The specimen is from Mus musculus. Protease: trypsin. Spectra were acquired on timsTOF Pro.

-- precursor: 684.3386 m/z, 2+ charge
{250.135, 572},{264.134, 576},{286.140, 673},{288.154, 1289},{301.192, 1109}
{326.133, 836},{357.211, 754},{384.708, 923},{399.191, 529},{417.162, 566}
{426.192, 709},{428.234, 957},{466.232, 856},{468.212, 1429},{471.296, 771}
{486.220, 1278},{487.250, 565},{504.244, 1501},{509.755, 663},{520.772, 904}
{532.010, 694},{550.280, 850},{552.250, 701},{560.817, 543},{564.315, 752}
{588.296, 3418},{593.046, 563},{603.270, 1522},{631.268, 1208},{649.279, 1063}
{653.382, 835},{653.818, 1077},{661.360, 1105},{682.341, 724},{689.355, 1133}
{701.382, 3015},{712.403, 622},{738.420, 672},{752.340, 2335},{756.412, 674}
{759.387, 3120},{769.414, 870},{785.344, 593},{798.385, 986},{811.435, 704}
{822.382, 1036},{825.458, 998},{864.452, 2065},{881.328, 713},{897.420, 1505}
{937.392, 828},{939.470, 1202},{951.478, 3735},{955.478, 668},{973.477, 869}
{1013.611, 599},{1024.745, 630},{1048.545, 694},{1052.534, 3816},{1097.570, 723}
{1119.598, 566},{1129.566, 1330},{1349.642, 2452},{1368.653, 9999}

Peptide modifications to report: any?
No, there is none to report.

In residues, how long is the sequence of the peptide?
Residues: 13.

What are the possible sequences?
DSITSYLTGEPGK (prob. 99%)

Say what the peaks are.
y6-17^2 at 286.140, a3 at 288.154, y3 at 301.192, b4-18 at 399.191, b5-18 at 486.220, y5 at 487.250, y6 at 588.296, b6-18 at 649.279, y7 at 701.382, y8 at 864.452, y9 at 951.478, y10 at 1052.534

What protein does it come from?
Ankyrin-3 (Ank3, G5E8K5), residues 1819 to 1831.

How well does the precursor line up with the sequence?
A theoretical m/z of 684.3381 puts the error at +0.7 ppm.

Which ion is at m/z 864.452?
m/z 864.452: y8, the last 8 residues (YLTGEPGK), charge 1+.

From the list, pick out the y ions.
y3, y5, y6, y7, y8, y9 and y10.